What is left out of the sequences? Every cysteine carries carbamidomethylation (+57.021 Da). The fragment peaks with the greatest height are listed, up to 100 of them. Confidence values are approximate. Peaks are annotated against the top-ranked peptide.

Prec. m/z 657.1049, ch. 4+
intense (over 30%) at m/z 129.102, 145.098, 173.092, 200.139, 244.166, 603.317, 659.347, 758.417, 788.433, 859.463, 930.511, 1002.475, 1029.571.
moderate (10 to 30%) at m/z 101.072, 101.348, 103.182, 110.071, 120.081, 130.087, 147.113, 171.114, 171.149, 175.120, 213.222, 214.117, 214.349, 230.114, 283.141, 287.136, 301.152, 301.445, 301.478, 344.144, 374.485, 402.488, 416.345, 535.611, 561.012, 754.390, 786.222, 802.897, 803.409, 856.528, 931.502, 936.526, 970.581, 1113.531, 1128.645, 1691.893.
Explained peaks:
147.113 → y1 +K
603.317 → y5
788.433 → y7 +GK
859.463 → y8 +A
930.511 → y9 +A
1029.571 → y10 +V
1128.645 → y11 +V
173.092 → b2 +TA
287.136 → b3 +N
129.102 → y1-H2O
130.087 → y1-NH3
145.098 → a2
301.152 → internal KGD
Interpretation: TANLNEEVNKGDIVVVAAGKPEMVK
Estimated probability: 90%
Mass error: +2.3 ppm; Intensity explained: 40%; Bonds covered: 9 of 24; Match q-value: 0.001; Observed mass: 2624.390 Da; Residues the ladder does not order: T1-A2, L4-V14, G19-K20, P21-V24

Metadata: organism=Sus scrofa domesticus. Protease for the digest: trypsin. Acquisition: HCD on Q Exactive HF.